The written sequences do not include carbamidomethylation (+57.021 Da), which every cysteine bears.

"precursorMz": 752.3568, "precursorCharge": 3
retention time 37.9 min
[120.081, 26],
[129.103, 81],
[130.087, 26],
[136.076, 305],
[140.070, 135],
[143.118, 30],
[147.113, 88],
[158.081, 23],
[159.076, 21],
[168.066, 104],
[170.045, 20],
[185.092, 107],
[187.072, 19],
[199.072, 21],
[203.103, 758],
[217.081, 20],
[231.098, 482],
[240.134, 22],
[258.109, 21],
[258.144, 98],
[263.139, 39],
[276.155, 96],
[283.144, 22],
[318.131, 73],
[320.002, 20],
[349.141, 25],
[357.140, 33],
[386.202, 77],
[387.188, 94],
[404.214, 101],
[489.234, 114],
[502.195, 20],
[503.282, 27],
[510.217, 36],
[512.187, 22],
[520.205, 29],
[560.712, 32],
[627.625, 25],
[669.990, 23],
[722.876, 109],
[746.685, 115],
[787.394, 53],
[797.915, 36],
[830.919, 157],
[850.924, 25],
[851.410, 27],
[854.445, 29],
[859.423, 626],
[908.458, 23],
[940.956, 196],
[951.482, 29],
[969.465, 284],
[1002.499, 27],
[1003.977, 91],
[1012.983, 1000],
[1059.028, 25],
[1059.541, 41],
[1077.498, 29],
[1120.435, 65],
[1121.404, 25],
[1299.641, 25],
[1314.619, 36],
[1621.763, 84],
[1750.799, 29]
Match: TESGYGSESSLRRHGSM(ox)VSLV, good
PTMs: oxidation on M17
Explained intensity: 67%
Backbone bonds with an ion: 8 of 20
From protein: Ceramide transfer protein (CERT1, Q9Y5P4)
Protein positions: 117-137
Stretches of unproven order: S9-V21
Peak assignments: immonium Y 136.076, a2 203.103, b2 231.098, b3 318.131, b4-H2O 357.140, b5-H2O 520.205, y13++ 722.876, precursor-NH3+++ 746.685, y14++ 787.394, y15++ 830.919, y16-NH3++ 850.924, y16++ 859.423, y17++ 940.956, y18++ 969.465, y19-H2O++ 1003.977, y19++ 1012.983, y20++ 1077.498

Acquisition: Taxon: Homo sapiens. Fragmentation | HCD.